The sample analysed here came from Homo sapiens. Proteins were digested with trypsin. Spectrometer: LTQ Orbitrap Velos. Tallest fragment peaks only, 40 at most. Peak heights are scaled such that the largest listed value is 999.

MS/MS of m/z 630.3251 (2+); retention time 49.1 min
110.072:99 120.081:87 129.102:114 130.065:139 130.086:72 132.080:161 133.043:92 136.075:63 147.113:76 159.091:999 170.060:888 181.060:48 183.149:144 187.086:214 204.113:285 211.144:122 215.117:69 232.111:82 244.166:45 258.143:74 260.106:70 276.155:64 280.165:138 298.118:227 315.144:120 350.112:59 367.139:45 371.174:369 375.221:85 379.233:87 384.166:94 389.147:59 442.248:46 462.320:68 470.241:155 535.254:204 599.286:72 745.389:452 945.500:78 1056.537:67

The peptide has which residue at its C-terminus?
It is lysine (K).

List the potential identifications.
WQSIPLC(cam)VEK (99%)

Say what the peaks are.
y1: 147.113
y2: 276.155
y3: 375.221
y4: 535.254
y6: 745.389
y8: 945.500
b2: 315.144
y1-H2O: 129.102
y1-NH3: 130.086
y2-H2O: 258.143
y9-NH3: 1056.537
b2-NH3: 298.118
b3-H2O: 384.166
IP-CO internal: 183.149
IP internal: 211.144
C(cam)V-CO internal: 232.111
C(cam)V internal: 260.106
PLC(cam) internal: 371.174
C(cam)VE internal: 389.147
PLC(cam)V internal: 470.241
PLC(cam)VE internal: 599.286
imm C(cam): 133.043
imm W: 159.091

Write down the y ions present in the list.
y1, y2, y3, y4, y6 and y8.

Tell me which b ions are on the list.
b2.

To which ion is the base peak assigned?
The ion at m/z 159.091 is imm W, corresponding to the immonium ion of tryptophan.